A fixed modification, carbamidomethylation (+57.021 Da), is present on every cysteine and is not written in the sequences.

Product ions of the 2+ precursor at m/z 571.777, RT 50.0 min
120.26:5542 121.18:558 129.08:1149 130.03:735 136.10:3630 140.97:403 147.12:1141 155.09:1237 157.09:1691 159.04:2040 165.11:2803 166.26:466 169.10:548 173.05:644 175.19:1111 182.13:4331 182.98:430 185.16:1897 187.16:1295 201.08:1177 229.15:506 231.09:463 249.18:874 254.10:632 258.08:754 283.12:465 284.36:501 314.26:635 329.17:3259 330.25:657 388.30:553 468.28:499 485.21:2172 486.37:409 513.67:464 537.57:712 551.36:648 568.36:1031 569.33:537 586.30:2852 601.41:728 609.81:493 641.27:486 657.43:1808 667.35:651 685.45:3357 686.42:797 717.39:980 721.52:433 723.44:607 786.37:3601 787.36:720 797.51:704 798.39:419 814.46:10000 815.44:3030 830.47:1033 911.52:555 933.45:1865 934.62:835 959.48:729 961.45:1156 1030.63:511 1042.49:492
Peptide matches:
#1 NRVDTVEFY (0.99)
Mods: none; Formula: C51H75N13O17; Theoretical neutral mass: 1141.5404 Da; Intensity explained: 58%; Source protein: D-isomer specific 2-hydroxyacid dehydrogenase, NAD-binding (MSMEG_3422, A0QXT8); Protein positions: 335-343; Species: Mycolicibacterium smegmatis; Measured neutral mass: 1141.539 Da; Residues whose order the peaks leave open: N1-D4
Interpreted peaks:
120.26:5542(F immonium) 121.18:558(n/a) 129.08:1149(n/a) 130.03:735(n/a) 136.10:3630(Y immonium) 140.97:403(n/a) 147.12:1141(n/a) 155.09:1237(n/a) 157.09:1691(n/a) 159.04:2040(n/a) 165.11:2803(y1-NH3) 166.26:466(n/a) 169.10:548(n/a) 173.05:644(n/a) 175.19:1111(n/a) 182.13:4331(y1) 182.98:430(n/a) 185.16:1897(n/a) 187.16:1295(n/a) 201.08:1177(n/a) 229.15:506(n/a) 231.09:463(n/a) 249.18:874(n/a) 254.10:632(b2-NH3) 258.08:754(n/a) 283.12:465(n/a) 284.36:501(n/a) 314.26:635(n/a) 329.17:3259(y2) 330.25:657(n/a) 388.30:553(n/a) 468.28:499(b4-NH3) 485.21:2172(b4) 486.37:409(b4 M+1) 513.67:464(n/a) 537.57:712(n/a) 551.36:648(n/a) 568.36:1031(b5-H2O) 569.33:537(n/a) 586.30:2852(b5) 601.41:728(n/a) 609.81:493(n/a) 641.27:486(n/a) 657.43:1808(a6) 667.35:651(b6-H2O) 685.45:3357(b6) 686.42:797(b6 M+1) 717.39:980(n/a) 721.52:433(n/a) 723.44:607(n/a) 786.37:3601(n/a) 787.36:720(n/a) 797.51:704(b7-NH3) 798.39:419(b7-NH3 M+1) 814.46:10000(b7) 815.44:3030(b7 M+1) 830.47:1033(n/a) 911.52:555(n/a) 933.45:1865(a8) 934.62:835(n/a) 959.48:729(n/a) 961.45:1156(b8) 1030.63:511(n/a) 1042.49:492(n/a)

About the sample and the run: The sample originates from Mycolicibacterium smegmatis. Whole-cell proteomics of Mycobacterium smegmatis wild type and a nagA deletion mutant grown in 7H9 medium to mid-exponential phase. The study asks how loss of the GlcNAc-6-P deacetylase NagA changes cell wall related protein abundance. Recorded for this sample: material: whole cells; medium: Middlebrook 7H9; time: mid-exponential phase (OD600 0.8); genotype: wild type. Digest: trypsin. Instrument = Orbitrap Fusion. The fragment scans are low resolution (about ±0.5 m/z).